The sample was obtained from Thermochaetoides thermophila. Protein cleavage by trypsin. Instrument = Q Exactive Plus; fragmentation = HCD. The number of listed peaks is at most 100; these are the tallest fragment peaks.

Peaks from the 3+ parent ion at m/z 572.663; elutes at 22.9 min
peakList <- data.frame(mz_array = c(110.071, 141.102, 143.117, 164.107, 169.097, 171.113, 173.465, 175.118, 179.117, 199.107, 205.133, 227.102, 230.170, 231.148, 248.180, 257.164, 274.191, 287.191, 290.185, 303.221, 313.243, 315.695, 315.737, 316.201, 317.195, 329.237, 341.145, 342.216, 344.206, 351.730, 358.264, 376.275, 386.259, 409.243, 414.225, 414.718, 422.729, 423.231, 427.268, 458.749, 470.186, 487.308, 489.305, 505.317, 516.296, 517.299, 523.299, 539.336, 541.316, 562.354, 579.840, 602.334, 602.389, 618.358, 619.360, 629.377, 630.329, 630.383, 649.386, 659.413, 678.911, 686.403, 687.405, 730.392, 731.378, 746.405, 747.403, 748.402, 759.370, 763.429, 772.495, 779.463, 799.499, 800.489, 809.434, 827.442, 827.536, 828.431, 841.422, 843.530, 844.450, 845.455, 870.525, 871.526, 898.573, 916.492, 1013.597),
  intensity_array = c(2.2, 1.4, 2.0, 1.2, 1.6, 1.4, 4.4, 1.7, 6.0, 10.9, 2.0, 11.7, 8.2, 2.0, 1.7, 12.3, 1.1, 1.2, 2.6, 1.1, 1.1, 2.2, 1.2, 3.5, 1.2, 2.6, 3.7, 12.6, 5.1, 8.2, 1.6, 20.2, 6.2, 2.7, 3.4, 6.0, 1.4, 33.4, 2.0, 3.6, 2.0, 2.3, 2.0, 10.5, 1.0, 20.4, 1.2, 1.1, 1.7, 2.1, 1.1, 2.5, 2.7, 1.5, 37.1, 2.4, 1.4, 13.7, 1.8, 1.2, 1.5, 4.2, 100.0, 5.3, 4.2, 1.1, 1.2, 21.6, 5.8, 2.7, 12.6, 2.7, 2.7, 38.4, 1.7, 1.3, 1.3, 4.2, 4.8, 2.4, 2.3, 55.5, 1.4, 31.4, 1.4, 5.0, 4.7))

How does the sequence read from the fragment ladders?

Converting the precursor at m/z 572.663 (3+) to neutral mass gives 1714.967 Da.

y ions: C-terminus first, starting mass water plus a proton (19.018):
y1 376.275: +357.257 = K(+229.16)
y2 505.317: +129.042 = E
y3 619.360: +114.043 = N
y4 748.402: +129.042 = E
y5 845.455: +97.053 = P
y6 916.492: +71.037 = A
Mass difference, last y ion to MH+: 799.48 = unidentified residues

b series, N-terminal residue first, counted from a proton (1.007):
b1 287.191: +286.184 = G with the terminal +229.16
b2 386.259: +99.068 = V
b3 517.299: +131.040 = M
b4 630.383: +113.084 = L/I
b5 687.405: +57.022 = G
b6 800.489: +113.084 = L/I
b7 871.526: +71.037 = A

The peptide assignment is [TMT6plex]-GVMIGIAPENEK[TMT6plex], for which the calculated mass is 1714.969 Da. The masses do not tell L from I, so that choice is not read from the ladders.

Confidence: secure, 99%
Peak assignments: 141.102 -> internal AP-CO; 143.117 -> internal IG-CO; 169.097 -> internal AP; 171.113 -> internal IG; 199.107 -> internal PE-CO; 227.102 -> internal PE; 230.170 -> tag ion; 287.191 -> b1; 341.145 -> internal PEN; 358.264 -> a2; 376.275 -> y1; 386.259 -> b2; 414.225 -> y5-H2O 2+; 414.718 -> y5-NH3 2+; 423.231 -> y5 2+; 458.749 -> y6 2+; 470.186 -> internal PENE; 487.308 -> y2-H2O; 489.305 -> a3; 505.317 -> y2; 517.299 -> b3; 602.334 -> y3-NH3; 602.389 -> a4; 619.360 -> y3; 630.383 -> b4; 659.413 -> a5; 687.405 -> b5; 730.392 -> y4-H2O; 731.378 -> y4-NH3; 748.402 -> y4; 772.495 -> a6; 800.489 -> b6; 827.442 -> y5-H2O; 828.431 -> y5-NH3; 843.530 -> a7; 845.455 -> y5; 871.526 -> b7; 916.492 -> y6
Likely interfering peptide: [TMT6plex]-VPDGQDINSWK[TMT6plex] [z=3] - 541.316 -> b3; 562.354 -> y2; 649.386 -> y3; 763.429 -> y4; 841.422 -> b6